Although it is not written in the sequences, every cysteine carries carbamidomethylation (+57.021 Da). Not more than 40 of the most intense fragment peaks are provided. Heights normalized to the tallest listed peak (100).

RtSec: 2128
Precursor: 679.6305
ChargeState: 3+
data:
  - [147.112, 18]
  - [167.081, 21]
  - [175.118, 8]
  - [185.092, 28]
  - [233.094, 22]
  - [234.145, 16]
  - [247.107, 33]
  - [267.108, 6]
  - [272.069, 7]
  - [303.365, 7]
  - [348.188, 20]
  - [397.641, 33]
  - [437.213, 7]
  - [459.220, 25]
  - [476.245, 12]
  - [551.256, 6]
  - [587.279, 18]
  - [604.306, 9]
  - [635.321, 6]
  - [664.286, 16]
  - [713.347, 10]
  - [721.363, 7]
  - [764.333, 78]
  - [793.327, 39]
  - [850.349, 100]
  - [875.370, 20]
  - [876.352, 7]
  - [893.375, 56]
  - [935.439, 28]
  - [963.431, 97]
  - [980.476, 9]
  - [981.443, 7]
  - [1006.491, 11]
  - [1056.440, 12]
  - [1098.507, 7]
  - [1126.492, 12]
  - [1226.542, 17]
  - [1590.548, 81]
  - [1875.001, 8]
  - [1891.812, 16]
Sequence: EMGNIHEGLYECQQNSK (confidence 99%)
Mods: only the fixed ones
Chemical formula: C83H129N25O31S2
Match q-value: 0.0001
Measured neutral mass: 2035.870 Da
Order not fixed by the main ion series: E1-E7, G8-L9
Annotation: {"b_8-18": 850.349, "b_9-18": 963.431, "y_6": 764.333, "y_7": 893.375, "b_7-18": 793.327, "y_4-17": 459.220, "a_2": 233.094, "y_7-18": 875.370, "y_3": 348.188, "y_1": 147.112, "y_5-17": 587.279, "y_10": 1226.542, "y_2": 234.145, "b_6-18": 664.286, "y_4": 476.245, "b_10-18": 1126.492, "y_8": 1056.440, "y_5": 604.306, "internal IHEG": 437.213, "y_7-17": 876.352, "b_9": 981.443, "internal HE": 267.108}

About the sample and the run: The specimen is from Schistosoma mansoni. The sample: material: esophageal fragment of adult worm; time: adult, 45 days after mouse infection. The proteins had been digested by trypsin. Data acquired on Q Exactive HF.